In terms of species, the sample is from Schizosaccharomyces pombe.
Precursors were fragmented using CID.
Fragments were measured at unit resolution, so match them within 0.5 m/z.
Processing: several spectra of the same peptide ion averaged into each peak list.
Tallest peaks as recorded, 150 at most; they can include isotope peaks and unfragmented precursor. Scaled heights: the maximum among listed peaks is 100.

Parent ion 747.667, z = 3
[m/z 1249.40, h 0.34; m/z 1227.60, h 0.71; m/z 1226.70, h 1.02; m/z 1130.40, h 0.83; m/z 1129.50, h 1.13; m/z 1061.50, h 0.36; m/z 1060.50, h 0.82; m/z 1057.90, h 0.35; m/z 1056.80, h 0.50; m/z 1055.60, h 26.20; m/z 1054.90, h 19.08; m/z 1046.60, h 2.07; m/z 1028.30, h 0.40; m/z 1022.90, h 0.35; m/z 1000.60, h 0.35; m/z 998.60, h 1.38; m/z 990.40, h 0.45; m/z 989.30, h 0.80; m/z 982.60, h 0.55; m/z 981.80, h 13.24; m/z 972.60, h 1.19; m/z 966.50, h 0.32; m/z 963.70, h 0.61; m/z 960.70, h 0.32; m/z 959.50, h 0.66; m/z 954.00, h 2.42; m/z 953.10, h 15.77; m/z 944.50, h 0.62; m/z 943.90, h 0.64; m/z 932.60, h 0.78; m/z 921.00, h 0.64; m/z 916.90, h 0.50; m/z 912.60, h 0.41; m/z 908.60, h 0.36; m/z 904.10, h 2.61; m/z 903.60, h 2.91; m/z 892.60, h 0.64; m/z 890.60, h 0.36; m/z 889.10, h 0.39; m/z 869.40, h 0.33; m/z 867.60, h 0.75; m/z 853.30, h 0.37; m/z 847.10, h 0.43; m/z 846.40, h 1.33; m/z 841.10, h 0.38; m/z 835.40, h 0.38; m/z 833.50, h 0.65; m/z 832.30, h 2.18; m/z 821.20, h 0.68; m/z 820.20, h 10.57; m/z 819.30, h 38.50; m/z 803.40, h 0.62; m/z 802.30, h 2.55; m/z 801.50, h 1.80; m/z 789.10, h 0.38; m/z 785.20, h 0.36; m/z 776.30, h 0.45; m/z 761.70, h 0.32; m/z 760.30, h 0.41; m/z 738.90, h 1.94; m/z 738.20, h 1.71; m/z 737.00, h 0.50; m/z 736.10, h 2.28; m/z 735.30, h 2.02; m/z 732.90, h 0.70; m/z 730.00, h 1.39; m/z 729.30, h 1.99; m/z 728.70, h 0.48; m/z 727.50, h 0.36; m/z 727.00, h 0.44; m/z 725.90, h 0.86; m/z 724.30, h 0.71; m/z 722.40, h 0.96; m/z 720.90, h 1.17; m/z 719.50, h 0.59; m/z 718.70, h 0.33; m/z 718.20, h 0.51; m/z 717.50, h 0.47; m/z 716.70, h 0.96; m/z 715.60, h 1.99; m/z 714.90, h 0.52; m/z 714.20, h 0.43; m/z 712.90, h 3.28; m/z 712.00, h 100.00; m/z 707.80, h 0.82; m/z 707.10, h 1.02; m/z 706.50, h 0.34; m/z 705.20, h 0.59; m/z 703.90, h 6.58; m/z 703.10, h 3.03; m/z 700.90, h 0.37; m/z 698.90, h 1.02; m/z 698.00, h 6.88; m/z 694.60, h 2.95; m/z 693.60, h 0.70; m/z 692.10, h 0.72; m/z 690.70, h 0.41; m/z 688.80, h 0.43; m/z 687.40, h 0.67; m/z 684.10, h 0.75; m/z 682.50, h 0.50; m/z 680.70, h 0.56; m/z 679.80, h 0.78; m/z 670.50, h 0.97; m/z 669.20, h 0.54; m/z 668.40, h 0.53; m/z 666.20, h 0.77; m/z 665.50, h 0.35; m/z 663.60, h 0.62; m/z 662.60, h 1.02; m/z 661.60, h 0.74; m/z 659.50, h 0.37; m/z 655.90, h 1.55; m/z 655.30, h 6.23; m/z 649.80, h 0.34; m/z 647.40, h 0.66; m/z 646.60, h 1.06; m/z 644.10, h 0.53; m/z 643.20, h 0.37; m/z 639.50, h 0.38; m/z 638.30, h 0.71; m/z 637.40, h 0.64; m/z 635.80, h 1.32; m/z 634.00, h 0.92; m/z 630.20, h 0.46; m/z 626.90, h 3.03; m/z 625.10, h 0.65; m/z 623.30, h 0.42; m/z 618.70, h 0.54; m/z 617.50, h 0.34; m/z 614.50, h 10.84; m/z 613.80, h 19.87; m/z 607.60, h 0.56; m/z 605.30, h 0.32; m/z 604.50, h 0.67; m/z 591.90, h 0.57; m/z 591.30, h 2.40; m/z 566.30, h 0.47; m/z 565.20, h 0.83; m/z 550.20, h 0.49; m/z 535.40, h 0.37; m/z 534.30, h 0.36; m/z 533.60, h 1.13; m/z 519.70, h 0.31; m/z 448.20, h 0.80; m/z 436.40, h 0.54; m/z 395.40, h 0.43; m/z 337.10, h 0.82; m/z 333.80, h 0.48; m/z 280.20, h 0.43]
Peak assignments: 591.30 (b10^2+), 626.90 (b11^2+), 655.30 (b12^2+), 712.00 (b13^2+), 802.30 (y8-17), 803.40 (y8-17 M+1), 819.30 (y8), 820.20 (y8 M+1), 903.60 (b17^2+), 953.10 (b18^2+), 981.80 (b19^2+), 1054.90 (b20^2+)
Putative peptide: SVEM(+15.99)HHESLDAGLPGDNVGFN
Probability: 0.99
PTMs: oxidation on M4
Calculated mass: 2239.9804 Da
Bond coverage: 8 of 20